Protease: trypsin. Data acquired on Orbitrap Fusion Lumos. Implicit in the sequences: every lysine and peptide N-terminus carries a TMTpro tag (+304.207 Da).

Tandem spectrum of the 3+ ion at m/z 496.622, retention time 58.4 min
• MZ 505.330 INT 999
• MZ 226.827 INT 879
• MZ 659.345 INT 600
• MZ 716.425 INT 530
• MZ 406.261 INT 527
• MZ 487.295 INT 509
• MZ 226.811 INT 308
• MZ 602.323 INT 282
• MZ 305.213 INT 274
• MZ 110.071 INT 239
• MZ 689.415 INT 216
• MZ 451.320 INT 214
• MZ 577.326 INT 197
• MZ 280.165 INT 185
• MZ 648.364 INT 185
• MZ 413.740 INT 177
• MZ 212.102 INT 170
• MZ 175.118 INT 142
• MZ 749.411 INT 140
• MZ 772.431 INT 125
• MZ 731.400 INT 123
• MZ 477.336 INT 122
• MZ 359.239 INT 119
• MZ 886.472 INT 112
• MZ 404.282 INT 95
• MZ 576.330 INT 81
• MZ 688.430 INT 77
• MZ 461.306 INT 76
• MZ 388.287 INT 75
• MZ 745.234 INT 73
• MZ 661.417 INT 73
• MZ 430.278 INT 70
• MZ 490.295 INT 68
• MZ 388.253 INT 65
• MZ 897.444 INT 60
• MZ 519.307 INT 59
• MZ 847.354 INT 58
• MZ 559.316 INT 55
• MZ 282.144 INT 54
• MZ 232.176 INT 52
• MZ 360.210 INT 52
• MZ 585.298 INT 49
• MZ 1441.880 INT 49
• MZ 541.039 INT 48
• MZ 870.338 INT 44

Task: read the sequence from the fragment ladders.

The precursor ion (m/z 496.622, charge 3+) has a neutral mass of 1486.844 Da.

y series, read from the C-terminus, starting from water plus a proton (19.018):
y1 175.118: +156.100 = R
y3 359.239: +184.121 = possibly A + L/I (order not shown)
y4 430.278: +71.039 = A
y5 487.295: +57.017 = G
y6 602.323: +115.028 = perhaps D
y7 659.345: +57.022 = G
y8 772.431: +113.086 = L/I
y9 886.472: +114.041 = N
Remainder from the last y ion to MH+: 601.38 = residues not identified by this step

b series from the N-terminal end, starting value H+ (1.007):
b1 406.261: +405.254 = T with the terminal +304.21
b2 505.330: +99.069 = V
b4 716.425: +211.095 = possibly N + P (order not shown)

Across the two ladders, b 505.330 to the complement of y 886.472: 97.06 = P

These singly charged ions give only part of the sequence: TVPNLG{115.028}GA{184.121}R. L is written for L/I.

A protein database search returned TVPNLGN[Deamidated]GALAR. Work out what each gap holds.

Gap 115.028 -> N[Deamidated] (115.027)
Gap 184.121 -> LA (184.121)
The whole peptide comes to 1486.843 Da, against 1486.844 measured.

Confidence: 99%
Annotation:
505.330 b2
659.345 y7
716.425 b4
406.261 b1
487.295 y5
602.323 y6
305.213 tag ion
212.102 internal PN
175.118 y1
772.431 y8
477.336 a2
359.239 y3
886.472 y9
688.430 a4
430.278 y4
585.298 y6-NH3